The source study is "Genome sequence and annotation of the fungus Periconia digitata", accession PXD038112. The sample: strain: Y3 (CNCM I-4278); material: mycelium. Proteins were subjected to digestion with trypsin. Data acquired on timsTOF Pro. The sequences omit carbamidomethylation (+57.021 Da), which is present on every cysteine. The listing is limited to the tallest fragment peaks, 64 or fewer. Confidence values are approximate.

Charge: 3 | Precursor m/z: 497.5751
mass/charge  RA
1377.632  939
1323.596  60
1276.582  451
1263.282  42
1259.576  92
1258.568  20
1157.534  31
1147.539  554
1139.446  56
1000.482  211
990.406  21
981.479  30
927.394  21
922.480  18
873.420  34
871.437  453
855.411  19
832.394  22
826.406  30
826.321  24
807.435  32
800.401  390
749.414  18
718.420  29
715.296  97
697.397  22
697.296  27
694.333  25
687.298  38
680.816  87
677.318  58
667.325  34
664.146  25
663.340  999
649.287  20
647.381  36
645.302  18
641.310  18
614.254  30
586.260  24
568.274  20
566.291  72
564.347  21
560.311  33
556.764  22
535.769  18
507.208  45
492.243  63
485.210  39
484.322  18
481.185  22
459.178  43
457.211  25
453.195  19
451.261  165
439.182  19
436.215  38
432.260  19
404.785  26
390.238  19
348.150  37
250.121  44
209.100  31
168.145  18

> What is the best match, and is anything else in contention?
ITEFEAHPDYIR
Posterior probability: 99%

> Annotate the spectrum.
- 451.26: y_3
- 566.29: y_4
- 663.34: y_5
- 800.40: y_6
- 871.44: y_7
- 436.22: y_7²⁺
- 1000.48: y_8
- 1147.54: y_9
- 1276.58: y_10
- 1377.63: y_11
- 1258.57: y_10-H2O
- 1259.58: y_10-NH3
- 680.82: y_11-NH3²⁺
- 209.10: int AH
- 348.15: int FEA
- 485.21: int FEAH
- 507.21: int TEFE

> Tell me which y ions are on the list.
y3, y4, y5, y6, y7, y8, y9, y10 and y11.

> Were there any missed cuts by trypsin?
Count: 0.